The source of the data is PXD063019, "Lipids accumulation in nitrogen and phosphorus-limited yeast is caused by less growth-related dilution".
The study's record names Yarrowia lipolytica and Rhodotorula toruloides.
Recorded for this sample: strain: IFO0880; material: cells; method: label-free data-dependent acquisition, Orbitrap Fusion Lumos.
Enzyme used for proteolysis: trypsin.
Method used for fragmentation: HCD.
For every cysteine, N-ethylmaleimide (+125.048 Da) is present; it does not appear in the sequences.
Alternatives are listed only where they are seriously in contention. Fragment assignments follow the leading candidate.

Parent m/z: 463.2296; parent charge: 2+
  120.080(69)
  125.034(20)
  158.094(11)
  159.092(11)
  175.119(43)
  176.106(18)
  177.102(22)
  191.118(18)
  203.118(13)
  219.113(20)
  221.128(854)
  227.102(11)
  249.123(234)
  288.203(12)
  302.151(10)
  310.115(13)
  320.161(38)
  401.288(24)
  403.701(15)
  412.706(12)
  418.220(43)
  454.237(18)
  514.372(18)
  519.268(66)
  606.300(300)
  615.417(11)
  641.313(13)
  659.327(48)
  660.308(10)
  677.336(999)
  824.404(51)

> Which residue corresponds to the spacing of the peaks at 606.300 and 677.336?
Observed 71.036, residue mass 71.037, matched to alanine (A).

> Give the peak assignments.
120.080: Imm-F
158.094: y1-NH3
159.092: Imm-W
175.119: y1
191.118: int(FA-CO)
219.113: int(FA)
221.128: a2
249.123: b2
302.151: b3-H2O
320.161: b3
403.701: y7-H2O++
412.706: y7++
418.220: y3
519.268: y4
606.300: y5
659.327: y6-H2O
660.308: y6-NH3
677.336: y6
824.404: y7

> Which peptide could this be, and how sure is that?
  TFASTGWR, probability 99%

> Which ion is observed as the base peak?
The m/z 677.336 peak is y6, meaning the last 6 residues (ASTGWR), charge 1+.

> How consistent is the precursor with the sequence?
-0.8 ppm, based on a calculated m/z of 463.2300.